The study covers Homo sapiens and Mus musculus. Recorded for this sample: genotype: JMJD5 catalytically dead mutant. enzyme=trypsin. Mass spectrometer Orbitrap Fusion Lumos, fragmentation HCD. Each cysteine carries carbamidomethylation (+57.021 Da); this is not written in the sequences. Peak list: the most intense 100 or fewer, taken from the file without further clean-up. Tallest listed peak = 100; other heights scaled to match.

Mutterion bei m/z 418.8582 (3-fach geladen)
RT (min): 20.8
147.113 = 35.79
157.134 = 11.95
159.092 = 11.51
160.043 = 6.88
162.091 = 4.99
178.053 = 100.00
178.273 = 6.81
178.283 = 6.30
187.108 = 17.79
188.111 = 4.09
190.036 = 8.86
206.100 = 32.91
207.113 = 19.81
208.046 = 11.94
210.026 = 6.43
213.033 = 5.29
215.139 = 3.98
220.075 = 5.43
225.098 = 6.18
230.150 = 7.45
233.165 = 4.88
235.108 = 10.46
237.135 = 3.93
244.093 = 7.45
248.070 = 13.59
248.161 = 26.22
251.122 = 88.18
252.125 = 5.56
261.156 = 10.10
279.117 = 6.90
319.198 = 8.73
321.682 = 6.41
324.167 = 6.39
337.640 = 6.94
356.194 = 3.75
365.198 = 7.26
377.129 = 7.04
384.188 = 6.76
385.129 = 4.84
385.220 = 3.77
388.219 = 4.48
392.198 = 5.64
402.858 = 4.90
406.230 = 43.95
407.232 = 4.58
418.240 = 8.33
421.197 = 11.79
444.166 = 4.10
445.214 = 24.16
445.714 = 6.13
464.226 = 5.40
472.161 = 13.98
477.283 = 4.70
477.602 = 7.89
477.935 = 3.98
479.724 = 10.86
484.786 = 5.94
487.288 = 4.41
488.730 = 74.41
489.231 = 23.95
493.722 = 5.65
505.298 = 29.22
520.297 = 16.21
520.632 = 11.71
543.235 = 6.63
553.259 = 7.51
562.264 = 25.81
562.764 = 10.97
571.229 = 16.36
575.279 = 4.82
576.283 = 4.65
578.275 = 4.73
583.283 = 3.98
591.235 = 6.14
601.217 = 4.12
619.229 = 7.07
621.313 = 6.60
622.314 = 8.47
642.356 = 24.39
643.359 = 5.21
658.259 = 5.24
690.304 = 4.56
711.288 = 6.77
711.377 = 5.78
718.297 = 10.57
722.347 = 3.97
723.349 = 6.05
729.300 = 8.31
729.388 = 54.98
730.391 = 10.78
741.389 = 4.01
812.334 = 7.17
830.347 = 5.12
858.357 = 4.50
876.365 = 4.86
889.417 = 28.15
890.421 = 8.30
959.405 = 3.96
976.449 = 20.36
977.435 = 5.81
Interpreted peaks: 147.113 -> y1, 248.161 -> y2, 319.198 -> y3, 406.230 -> y4, 505.298 -> y5, 642.356 -> y6, 321.682 -> y6²⁺, 729.388 -> y7, 365.198 -> y7²⁺, 889.417 -> y8, 445.214 -> y8²⁺, 976.449 -> y9, 488.730 -> y9²⁺, 562.264 -> y10²⁺, 279.117 -> b2, 230.150 -> y2-H2O, 388.219 -> y4-H2O, 487.288 -> y5-H2O, 711.377 -> y7-H2O, 356.194 -> y7-H2O²⁺, 479.724 -> y9-H2O²⁺, 553.259 -> y10-H2O²⁺, 251.122 -> a2, 187.108 -> VS internal, 207.113 -> FS-CO internal, 220.075 -> SC-CO internal, 225.098 -> SH internal, 235.108 -> FS internal, 237.135 -> HV internal, 248.070 -> SC internal, 324.167 -> SHV internal, 385.129 -> CSH internal, 472.161 -> SCSH internal, 188.111 -> VS internal+i, 252.125 -> a2+i, 407.232 -> y4+i, 445.714 -> y8²⁺+i, 489.231 -> y9²⁺+i, 562.764 -> y10²⁺+i, 643.359 -> y6+i, 730.391 -> y7+i, 890.421 -> y8+i
Leading candidate: MFSCSHVSATK
Match probability: 0.99
Elemental formula: C52H83N15O17S2
Monoisotopic mass: 1253.5533 Da
Matched intensity: 59%
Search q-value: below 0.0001
Taxon: Homo sapiens
Observed mass: 1253.553 Da
Residues whose order the peaks leave open: none